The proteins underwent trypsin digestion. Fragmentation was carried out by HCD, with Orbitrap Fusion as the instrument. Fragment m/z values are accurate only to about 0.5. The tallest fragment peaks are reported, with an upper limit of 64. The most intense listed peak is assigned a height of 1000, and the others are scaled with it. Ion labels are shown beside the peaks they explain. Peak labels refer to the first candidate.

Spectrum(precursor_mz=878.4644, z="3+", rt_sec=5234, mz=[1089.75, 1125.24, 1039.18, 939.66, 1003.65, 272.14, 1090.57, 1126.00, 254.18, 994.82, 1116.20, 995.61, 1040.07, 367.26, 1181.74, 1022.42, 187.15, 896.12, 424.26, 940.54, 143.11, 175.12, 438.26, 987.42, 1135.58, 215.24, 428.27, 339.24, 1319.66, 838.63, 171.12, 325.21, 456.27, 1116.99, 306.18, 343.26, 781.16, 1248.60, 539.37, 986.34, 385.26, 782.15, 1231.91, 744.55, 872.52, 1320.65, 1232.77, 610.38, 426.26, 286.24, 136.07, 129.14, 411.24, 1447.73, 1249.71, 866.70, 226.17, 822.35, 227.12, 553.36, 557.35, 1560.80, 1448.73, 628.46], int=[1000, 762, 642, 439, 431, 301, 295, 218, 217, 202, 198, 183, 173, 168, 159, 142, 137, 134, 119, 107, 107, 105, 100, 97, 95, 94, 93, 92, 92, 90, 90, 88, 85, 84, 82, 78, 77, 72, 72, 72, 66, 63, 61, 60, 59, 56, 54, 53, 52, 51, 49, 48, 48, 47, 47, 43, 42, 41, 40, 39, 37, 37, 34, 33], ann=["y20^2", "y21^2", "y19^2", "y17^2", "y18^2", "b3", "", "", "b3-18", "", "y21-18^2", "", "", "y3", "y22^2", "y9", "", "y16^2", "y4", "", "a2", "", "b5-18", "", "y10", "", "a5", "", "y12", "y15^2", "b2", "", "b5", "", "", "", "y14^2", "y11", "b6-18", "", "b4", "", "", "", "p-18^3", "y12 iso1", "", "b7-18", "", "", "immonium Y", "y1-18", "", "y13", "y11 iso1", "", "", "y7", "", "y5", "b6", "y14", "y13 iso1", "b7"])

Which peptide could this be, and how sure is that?
GLTLATAQSDDLQALLAERLEGGYK (confidence 0.99)

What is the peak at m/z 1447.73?
The signal at m/z 1447.73 corresponds to y13, namely the last 13 residues (QALLAERLEGGYK), charge 1+.

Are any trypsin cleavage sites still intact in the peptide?
Cleavage did not occur after R19; the total is 1.

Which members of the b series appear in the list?
b2, b3, b4, b5, b6 and b7.